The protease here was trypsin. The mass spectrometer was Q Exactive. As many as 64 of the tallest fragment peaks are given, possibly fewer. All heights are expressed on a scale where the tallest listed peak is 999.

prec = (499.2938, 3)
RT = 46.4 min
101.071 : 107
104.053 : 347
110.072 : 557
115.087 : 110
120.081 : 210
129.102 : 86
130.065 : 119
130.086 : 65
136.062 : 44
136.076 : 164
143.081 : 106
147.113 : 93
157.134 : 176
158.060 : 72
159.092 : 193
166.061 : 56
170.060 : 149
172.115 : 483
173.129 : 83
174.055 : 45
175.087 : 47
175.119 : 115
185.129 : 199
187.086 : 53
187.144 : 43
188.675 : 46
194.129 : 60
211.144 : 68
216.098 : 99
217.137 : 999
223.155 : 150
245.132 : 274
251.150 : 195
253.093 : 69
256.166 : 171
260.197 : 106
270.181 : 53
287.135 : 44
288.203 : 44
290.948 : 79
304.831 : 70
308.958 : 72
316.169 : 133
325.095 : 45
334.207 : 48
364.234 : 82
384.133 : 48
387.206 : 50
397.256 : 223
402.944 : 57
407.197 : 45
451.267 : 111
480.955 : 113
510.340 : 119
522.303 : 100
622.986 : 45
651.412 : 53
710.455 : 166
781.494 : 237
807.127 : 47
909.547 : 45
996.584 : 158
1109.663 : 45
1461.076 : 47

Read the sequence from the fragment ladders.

The precursor at m/z 499.2938, charge 3+, has a neutral mass of 1494.860 Da.

y ladder, starting at 19.018 for water plus a proton, read from the C-terminus:
y1 147.113: +128.095 = K
y2 260.197: +113.084 = L/I
y3 397.256: +137.059 = H
y4 510.340: +113.084 = L/I
y6 710.455: +200.115 = a mass that would fit L/I + S, or T + V
y7 781.494: +71.039 = A
y8 909.547: +128.053 = Q
y9 996.584: +87.037 = S
y10 1109.663: +113.079 = L/I
What remains between the final y ion and the whole peptide (MH+)? 386.20 = a gap of unknown composition

b fragments, read from the N-terminus, starting with one proton (1.007):
b2 245.132: +244.125 = a mass that would fit F + P, or L/I + M
b3 316.169: +71.037 = A
b4 387.206: +71.037 = A

That gives <gap 244.125>AALSQA<gap 200.115>LHLK; these steps do not settle the rest. Each L may be isoleucine.

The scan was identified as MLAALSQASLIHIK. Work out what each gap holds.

Gap 244.125 -> ML (244.125)
Gap 200.115 -> SL (200.116)
Calculated mass 1494.859 Da; observed 1494.860 Da.

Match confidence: 0.99
Assignments: 147.11 (y1 +K); 260.20 (y2 +I); 397.26 (y3 +H); 510.34 (y4 +I); 710.46 (y6 +SL); 781.49 (y7 +A); 909.55 (y8 +Q); 996.58 (y9 +S); 1109.66 (y10 +L); 245.13 (b2 +ML); 316.17 (b3 +A); 387.21 (b4 +A); 129.10 (y1-H2O); 130.09 (y1-NH3); 217.14 (a2); 115.09 (AA-CO internal); 143.08 (AA internal); 157.13 (LA-CO internal); 185.13 (LA internal); 216.10 (SQ internal); 223.16 (IH-CO internal); 251.15 (IH internal); 256.17 (LAA internal); 287.14 (SQA internal); 364.23 (LIH internal); 451.27 (SLIH internal); 101.07 (imm(Q)); 104.05 (imm(M)); 110.07 (imm(H))